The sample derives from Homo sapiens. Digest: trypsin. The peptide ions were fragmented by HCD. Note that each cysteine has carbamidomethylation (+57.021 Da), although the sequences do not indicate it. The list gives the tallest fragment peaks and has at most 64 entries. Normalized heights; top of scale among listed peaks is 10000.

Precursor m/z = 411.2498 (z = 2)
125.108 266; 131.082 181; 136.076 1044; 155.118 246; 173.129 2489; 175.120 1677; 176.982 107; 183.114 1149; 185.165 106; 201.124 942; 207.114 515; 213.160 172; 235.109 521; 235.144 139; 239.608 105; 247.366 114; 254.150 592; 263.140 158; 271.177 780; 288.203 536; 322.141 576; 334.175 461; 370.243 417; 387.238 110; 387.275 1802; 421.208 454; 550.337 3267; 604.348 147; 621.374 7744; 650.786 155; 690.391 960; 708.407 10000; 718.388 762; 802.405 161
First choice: LSAYVIR, 98%
Formula: C38H64N10O10
Monoisotopic mass: 820.4807 Da
Mass error: +5.3 ppm
Matched intensity: 94%
Bonds covered: 6 of 6
Order not fixed by the main ion series: none
Identified fragments: 708.41 y6 | 621.37 y5 | 550.34 y4 | 173.13 a2 | 387.28 y3 | 175.12 y1 | 183.11 b2-H2O | 136.08 immonium Y | 690.39 y6-H2O | 201.12 b2 | 271.18 y2-NH3 | 254.15 b3-H2O | 322.14 int(SAY) | 288.20 y2 | 235.11 int(AY) | 207.11 int(AY-CO) | 334.18 int(AYV) | 421.21 int(SAYV) | 370.24 y3-NH3 | 213.16 int(VI) | 263.14 int(YV) | 604.35 y5-NH3 | 235.14 int(YV-CO) | 185.17 int(VI-CO)